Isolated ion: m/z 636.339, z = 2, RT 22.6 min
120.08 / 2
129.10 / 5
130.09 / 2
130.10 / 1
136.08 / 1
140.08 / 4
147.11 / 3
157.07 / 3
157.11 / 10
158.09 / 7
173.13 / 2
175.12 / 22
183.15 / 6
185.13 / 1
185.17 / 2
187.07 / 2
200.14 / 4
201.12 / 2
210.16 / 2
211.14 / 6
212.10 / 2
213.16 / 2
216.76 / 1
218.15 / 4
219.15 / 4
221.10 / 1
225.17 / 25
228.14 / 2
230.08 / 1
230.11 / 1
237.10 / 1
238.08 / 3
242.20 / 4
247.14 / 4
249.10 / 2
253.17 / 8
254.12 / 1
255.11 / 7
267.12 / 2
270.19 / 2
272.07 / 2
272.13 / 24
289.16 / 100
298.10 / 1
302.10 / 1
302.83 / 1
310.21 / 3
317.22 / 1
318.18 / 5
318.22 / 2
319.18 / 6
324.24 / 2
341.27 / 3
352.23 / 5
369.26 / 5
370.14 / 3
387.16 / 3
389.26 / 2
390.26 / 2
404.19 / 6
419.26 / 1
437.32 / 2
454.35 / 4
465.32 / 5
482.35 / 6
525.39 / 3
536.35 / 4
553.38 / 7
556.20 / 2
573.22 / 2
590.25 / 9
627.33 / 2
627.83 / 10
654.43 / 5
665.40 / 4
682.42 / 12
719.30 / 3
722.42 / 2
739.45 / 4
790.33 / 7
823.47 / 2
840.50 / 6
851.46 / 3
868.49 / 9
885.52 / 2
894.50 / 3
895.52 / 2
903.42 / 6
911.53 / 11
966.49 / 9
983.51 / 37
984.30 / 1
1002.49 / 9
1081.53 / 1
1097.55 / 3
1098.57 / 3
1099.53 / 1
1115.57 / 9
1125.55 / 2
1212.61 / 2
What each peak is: y1-H2O+ at 157.11, y1-NH3+ at 158.09, y1+ at 175.12, internal LA at 185.13, internal IV-CO at 185.17, internal EG at 187.07, internal IV at 213.16, internal DN at 230.08, a2+ at 242.20, b2-NH3+ at 253.17, b2+ at 270.19, y2-NH3+ at 272.13, y2+ at 289.16, internal GED at 302.10, a3+ at 341.27, b3-NH3+ at 352.23, b3+ at 369.26, y3-NH3+ at 387.16, y3+ at 404.19, a4+ at 454.35, b4-NH3+ at 465.32, b4+ at 482.35, a5+ at 525.39, b5-NH3+ at 536.35, b5+ at 553.38, y5-NH3+ at 573.22, y5+ at 590.25, p-H2O++ at 627.33, p-NH3++ at 627.83, a6+ at 654.43, b6-NH3+ at 665.40, b6+ at 682.42, y6+ at 719.30, b7-NH3+ at 722.42, b7+ at 739.45, y7+ at 790.33, a8+ at 840.50, b8-NH3+ at 851.46, b8+ at 868.49, y8+ at 903.42, b9-NH3+ at 966.49, b9+ at 983.51, y9+ at 1002.49, b10+ at 1097.55, b10+ iso1 at 1098.57, y10+ at 1115.57
Best candidate: RIVLAEGEDNR
Posterior probability: 99%
Mods: none
Formula: C52H90N18O19
Monoisotopic mass: 1270.6630 Da
Share of listed intensity explained: 70%
Cleavages seen: 10 of 10
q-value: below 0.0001
Source protein: NADP-dependent malic enzyme (maeB, B4EY66)
Residues: 444-454

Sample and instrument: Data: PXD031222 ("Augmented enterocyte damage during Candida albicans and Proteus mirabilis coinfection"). The study's record names Candida albicans and Proteus mirabilis HI4320. The sample: strain: HI4320; medium: KBM cell culture medium; treatment: none (unconditioned medium); time: 5 h. Proteolytic enzyme: trypsin. Analysis was carried out on Q Exactive HF.